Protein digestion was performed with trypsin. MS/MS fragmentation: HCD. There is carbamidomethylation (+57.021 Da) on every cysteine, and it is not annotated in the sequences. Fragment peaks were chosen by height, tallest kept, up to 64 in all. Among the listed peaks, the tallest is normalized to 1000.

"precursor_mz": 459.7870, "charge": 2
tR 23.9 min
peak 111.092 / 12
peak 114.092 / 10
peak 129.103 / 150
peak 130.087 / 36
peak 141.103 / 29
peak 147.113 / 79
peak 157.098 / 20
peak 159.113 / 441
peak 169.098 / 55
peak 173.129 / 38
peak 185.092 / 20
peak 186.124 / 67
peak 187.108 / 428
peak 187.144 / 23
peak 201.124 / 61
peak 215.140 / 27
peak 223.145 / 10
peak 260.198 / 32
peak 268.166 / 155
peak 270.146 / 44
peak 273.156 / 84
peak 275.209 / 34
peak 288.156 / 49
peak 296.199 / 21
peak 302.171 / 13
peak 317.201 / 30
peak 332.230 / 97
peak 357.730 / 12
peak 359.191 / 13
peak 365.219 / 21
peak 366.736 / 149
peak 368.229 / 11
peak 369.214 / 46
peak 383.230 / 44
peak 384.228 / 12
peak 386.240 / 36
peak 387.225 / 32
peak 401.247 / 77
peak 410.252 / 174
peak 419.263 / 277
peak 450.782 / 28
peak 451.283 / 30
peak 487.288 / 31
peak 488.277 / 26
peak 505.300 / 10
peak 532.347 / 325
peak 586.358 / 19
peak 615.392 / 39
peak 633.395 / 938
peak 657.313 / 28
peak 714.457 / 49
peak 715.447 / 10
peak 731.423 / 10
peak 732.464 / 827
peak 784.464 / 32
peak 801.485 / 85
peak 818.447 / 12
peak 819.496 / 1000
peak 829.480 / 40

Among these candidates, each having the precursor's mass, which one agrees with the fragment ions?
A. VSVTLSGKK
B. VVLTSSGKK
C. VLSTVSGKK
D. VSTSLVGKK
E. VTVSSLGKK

The answer is A. The matched b and y ions number 13 for A, 6 for B, 7 for C, 10 for D and 8 for E.

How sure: 99%
Peaks accounted for:
129.103 → y_1-H2O
130.087 → y_1-NH3
147.113 → y_1
159.113 → a_2
169.098 → b_2-H2O
173.129 → int VT-CO
186.124 → int GK
187.108 → b_2
187.144 → int TL-CO
201.124 → int VT
215.140 → int TL
268.166 → b_3-H2O
270.146 → int SVT-H2O
273.156 → int SGK
275.209 → y_2
288.156 → int SVT
302.171 → int TLS
317.201 → y_6(2+)
332.230 → y_3
357.730 → y_7-H2O(2+)
366.736 → y_7(2+)
369.214 → b_4-H2O
386.240 → int LSGK
387.225 → b_4
410.252 → y_8(2+)
419.263 → y_4
450.782 → parent-H2O(2+)
451.283 → parent-H2O(2+) 13C
532.347 → y_5
633.395 → y_6
714.457 → y_7-H2O
732.464 → y_7
801.485 → y_8-H2O
819.496 → y_8